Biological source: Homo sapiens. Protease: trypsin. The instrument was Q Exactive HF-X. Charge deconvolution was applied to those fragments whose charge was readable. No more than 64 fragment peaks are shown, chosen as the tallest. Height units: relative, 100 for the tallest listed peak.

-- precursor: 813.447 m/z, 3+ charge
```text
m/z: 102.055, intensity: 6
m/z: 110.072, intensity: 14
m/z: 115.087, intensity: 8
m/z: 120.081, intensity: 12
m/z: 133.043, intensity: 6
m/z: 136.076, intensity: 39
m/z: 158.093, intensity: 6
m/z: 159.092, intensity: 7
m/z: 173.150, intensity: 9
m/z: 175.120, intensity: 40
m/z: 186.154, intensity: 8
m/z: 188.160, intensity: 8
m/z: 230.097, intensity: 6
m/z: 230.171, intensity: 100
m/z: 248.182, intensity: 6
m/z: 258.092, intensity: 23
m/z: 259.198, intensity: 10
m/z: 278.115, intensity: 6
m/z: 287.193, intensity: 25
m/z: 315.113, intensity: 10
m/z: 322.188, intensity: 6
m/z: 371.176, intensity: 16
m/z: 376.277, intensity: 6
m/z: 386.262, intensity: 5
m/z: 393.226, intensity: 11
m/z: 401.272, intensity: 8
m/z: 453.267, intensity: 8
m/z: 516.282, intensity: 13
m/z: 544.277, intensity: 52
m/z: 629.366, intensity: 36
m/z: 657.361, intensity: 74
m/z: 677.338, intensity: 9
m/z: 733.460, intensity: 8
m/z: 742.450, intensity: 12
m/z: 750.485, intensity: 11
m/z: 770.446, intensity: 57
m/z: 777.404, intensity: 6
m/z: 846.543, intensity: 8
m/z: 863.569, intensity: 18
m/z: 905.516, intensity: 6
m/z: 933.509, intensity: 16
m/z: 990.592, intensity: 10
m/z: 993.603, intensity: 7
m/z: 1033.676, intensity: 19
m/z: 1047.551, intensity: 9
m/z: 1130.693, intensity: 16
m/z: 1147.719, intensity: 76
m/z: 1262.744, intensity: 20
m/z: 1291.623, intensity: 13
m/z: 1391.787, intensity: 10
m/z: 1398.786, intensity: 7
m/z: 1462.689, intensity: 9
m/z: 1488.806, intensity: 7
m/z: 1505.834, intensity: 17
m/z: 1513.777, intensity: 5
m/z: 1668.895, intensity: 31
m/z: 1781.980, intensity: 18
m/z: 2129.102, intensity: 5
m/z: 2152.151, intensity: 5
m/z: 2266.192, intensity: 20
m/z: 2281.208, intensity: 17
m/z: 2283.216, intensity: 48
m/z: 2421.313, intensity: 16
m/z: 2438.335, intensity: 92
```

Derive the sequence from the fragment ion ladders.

Precursor neutral mass is 2437.319 Da (m/z 813.447, charge state 3+).

From a start of water plus a proton (19.018), the y ions read from the C-terminal end:
y1 175.120: +156.102 = R
y2 322.188: +147.068 = F
y3 393.226: +71.038 = A
y4 750.485: +357.259 = K(+229.16)
y5 863.569: +113.084 = L/I
y7 1033.676: +170.107 = a gap (could be A + V, or G + L/I, in either order)
y8 1147.719: +114.043 = N
y9 1262.744: +115.025 = D
y10 1391.787: +129.043 = E
y11 1505.834: +114.047 = N
y12 1668.895: +163.061 = Y
y13 1781.980: +113.085 = L/I
y? 2152.151: +370.171 = an open gap
From the final y ion to the full peptide (MH+): 286.18 = G with the terminal +229.16

Beginning at a proton (1.007), read the b ions from the N-terminus:
b1 287.193: +286.186 = G with the terminal +229.16
b3 544.277: +257.084 = a gap (could be C(+57.02) + P, or E + Q, in either order)
b4 657.361: +113.084 = L/I
b5 770.446: +113.085 = L/I
b6 933.509: +163.063 = Y
b7 1047.551: +114.042 = N
b9 1291.623: +244.072 = a gap (could be D + E, or M(+15.99) + P, in either order)
b11 1462.689: +171.066 = a gap (could be G + N, in either order)

b 1462.689 plus y 1033.676 differs from the neutral mass plus two protons by 57.03 = G
b 1462.689 plus y 863.569 differs from the neutral mass plus two protons by 113.08 = L/I

Result: (tmt)-G<gap 257.084>LLYNEDNGLLK(tmt)AFR, incomplete where a mass is shown. Mass does not tell L from I, so L stands for either.

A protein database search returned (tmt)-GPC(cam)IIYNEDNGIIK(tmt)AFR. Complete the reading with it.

257.084 Da is PC(cam), whose residues add up to 257.083.
Peptide mass: 2437.319 Da (calculated).

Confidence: 99%
Annotation: y1 = 175.120 | y2 = 322.188 | y3 = 393.226 | y4 = 750.485 | y5 = 863.569 | y7 = 1033.676 | y8 = 1147.719 | y9 = 1262.744 | y10 = 1391.787 | y11 = 1505.834 | y12 = 1668.895 | y13 = 1781.980 | y16 = 2152.151 | b1 = 287.193 | b3 = 544.277 | b4 = 657.361 | b5 = 770.446 | b6 = 933.509 | b7 = 1047.551 | b9 = 1291.623 | b11 = 1462.689 | y1-NH3 = 158.093 | y4-NH3 = 733.460 | y5-NH3 = 846.543 | y8-NH3 = 1130.693 | y11-NH3 = 1488.806 | a1 = 259.198 | a3 = 516.282 | a4 = 629.366 | a5 = 742.450 | a6 = 905.516 | parent = 2438.335 | PC(cam)-CO internal = 230.097 | PC(cam) internal = 258.092 | YN internal = 278.115 | PC(cam)I internal = 371.176 | immonium E = 102.055 | immonium F = 120.081 | immonium C(cam) = 133.043 | immonium Y = 136.076 | whole tag = 230.171